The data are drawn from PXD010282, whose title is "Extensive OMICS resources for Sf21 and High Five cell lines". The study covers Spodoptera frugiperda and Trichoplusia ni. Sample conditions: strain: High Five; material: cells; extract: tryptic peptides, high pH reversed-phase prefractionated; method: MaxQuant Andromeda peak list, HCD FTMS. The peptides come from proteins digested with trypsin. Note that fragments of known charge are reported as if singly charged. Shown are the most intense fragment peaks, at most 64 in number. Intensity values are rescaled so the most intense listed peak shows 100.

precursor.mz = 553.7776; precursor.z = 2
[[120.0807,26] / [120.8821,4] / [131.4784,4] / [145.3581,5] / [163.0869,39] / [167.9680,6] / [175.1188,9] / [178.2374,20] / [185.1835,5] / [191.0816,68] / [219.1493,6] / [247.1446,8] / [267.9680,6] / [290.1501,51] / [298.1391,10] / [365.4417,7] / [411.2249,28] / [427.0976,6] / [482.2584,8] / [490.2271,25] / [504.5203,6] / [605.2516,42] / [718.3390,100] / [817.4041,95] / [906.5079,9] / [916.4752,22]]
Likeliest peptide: [+43.0058]-FVVLDEADR (90%)
Modified residues: carbamylation on the N-terminus | Molecular formula: C48H75N13O17 | Calculated monoisotopic mass: 1105.5404 Da | Intensity explained: 77% | Measured neutral mass: 1105.541 Da | Residues the ladder does not order: E6-A7
Assigned peaks: F immonium (120.0807); a1 (163.0869); y1 (175.1188); b1 (191.0816); b2 (290.1501); y4 (490.2271); y5 (605.2516); y6 (718.3390); b7 (817.4041); y8 (916.4752)